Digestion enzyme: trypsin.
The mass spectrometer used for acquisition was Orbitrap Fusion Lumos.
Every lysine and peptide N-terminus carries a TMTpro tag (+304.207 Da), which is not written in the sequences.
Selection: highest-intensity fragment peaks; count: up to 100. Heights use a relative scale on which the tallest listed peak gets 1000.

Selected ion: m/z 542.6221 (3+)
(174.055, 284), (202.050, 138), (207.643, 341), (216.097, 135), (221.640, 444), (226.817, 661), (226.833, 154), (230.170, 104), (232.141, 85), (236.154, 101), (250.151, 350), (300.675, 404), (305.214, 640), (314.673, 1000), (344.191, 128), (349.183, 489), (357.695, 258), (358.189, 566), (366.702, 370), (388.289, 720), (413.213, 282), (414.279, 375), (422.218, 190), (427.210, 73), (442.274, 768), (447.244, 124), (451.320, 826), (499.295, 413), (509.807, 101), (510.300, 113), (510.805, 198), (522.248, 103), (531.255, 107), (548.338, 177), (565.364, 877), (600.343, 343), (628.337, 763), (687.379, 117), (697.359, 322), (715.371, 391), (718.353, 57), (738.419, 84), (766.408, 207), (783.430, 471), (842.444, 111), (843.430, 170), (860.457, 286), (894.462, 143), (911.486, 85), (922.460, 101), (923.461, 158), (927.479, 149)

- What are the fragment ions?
  451.320 is y_1+; 565.364 is y_2+; 783.430 is y_3+; 911.486 is y_4+; 442.274 is b_1+; 221.640 is b_1++; 499.295 is b_2+; 250.151 is b_2++; 628.337 is b_3+; 314.673 is b_3++; 715.371 is b_4+; 358.189 is b_4++; 843.430 is b_5+; 422.218 is b_5++; 531.255 is b_6++; 548.338 is y_2-NH3+; 766.408 is y_3-NH3+; 894.462 is y_4-NH3+; 697.359 is b_4-H2O+; 349.183 is b_4-H2O++; 413.213 is b_5-H2O++; 522.248 is b_6-H2O++; 414.279 is a_1+; 600.343 is a_3+; 687.379 is a_4+; 216.097 is internal-SQ; 305.214 is intact tag

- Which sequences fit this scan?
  {"HGESQW(diox)NK": 0.90}

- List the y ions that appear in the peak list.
  y1, y2, y3 and y4.